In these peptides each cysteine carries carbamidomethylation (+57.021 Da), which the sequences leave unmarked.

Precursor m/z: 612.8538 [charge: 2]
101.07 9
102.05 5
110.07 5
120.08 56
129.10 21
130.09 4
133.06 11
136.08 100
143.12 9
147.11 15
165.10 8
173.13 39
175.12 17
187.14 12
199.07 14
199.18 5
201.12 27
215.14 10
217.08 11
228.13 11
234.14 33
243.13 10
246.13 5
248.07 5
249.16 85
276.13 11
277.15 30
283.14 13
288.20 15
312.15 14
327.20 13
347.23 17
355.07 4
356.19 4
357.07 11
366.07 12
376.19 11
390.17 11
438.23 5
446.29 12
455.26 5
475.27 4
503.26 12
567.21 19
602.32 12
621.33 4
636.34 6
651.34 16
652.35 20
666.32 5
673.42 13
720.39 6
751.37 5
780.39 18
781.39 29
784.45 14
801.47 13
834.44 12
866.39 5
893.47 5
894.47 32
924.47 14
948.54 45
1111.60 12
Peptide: IYFQNLVISK
ID confidence: confident, 99%
Molecular formula: C59H93N13O15
Calculated mass: 1223.6914 Da
Explained intensity: 58%
From protein: EGF-like domain-containing protein (DDB_G0272364, Q55A32)
Taxon: Dictyostelium discoideum
Precursor neutral mass: 1223.693 Da
Fragment ions: imm Q at 101.07, imm F at 120.08, y1-H2O at 129.10, y1-NH3 at 130.09, imm Y at 136.08, y1 at 147.11, int IS-CO at 173.13, int IS at 201.12, int NL at 228.13, y2 at 234.14, a2 at 249.16, int FQ at 276.13, b2 at 277.15, int NLV at 327.20, y3 at 347.23, int QNL at 356.19, int FQN at 390.17, y4 at 446.29, int QNLV at 455.26, int FQNL at 503.26, b5 at 666.32, y6 at 673.42, y7-NH3 at 784.45, y8 at 948.54, y9 at 1111.60

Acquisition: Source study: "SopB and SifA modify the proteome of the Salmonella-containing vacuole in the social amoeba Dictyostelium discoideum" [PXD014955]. Species listed for the study: Dictyostelium discoideum and Salmonella enterica subsp. enterica serovar Typhimurium str. 14028S. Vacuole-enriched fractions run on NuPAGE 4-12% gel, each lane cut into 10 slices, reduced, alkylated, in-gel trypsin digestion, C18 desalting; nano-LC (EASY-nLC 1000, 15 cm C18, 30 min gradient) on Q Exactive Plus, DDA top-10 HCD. Digestion of the proteins employed trypsin. Precursor fragmentation: HCD.